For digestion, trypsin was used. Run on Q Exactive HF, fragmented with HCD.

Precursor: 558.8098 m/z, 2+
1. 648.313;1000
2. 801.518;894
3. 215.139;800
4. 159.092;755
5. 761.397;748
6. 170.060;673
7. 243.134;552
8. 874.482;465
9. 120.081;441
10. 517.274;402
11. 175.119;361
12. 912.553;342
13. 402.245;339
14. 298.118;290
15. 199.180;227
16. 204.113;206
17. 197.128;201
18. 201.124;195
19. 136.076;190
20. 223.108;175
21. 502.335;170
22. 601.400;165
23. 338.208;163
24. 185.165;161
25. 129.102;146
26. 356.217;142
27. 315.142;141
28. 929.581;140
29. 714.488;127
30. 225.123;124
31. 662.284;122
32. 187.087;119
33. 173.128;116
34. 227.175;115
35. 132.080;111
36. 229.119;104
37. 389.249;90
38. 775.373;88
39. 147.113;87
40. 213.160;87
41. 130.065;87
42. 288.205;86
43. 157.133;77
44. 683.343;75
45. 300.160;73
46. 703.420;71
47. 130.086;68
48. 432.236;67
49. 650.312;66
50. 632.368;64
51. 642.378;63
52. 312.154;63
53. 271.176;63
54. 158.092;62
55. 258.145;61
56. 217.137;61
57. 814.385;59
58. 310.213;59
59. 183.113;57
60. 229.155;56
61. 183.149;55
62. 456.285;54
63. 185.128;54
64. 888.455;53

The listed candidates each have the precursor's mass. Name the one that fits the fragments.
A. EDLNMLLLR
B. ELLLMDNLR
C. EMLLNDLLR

Choice B (ELLLMDNLR). Count the b and y ions that match: 2 for A, 9 for B and 2 for C.

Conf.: very high
Interpreted peaks: 648.313 y5 | 215.139 a2 | 761.397 y6 | 243.134 b2 | 874.482 y7 | 517.274 y4 | 175.119 y1 | 402.245 y3 | 338.208 b3-H2O | 356.217 b3 | 225.123 b2-H2O | 288.205 y2 | 271.176 y2-NH3 | 158.092 y1-NH3